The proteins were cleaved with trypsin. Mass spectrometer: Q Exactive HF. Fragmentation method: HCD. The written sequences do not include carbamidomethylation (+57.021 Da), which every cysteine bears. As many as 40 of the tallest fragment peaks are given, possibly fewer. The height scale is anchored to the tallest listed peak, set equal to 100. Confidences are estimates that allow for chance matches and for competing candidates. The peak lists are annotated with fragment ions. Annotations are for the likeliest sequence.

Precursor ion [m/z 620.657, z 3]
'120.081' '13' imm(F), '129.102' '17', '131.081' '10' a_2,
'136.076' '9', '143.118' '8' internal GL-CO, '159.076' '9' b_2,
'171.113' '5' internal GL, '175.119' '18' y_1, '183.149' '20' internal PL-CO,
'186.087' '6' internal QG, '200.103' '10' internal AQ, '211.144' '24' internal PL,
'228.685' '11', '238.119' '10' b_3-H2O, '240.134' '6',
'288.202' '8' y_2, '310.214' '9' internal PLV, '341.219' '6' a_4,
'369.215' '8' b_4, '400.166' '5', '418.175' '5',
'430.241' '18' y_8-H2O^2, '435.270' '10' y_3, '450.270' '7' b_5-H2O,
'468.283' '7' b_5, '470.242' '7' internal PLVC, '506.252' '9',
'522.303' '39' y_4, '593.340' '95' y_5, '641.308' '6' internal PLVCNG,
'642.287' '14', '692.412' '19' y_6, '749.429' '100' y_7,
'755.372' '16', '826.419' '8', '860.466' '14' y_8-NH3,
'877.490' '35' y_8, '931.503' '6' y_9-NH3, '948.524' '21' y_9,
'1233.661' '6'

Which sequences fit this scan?
GTPLVCNGLAQGVASFLR (90%)

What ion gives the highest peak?
The peak at m/z 749.429 is assigned to y_7, which represents the last 7 residues (GVASFLR), charge 1+.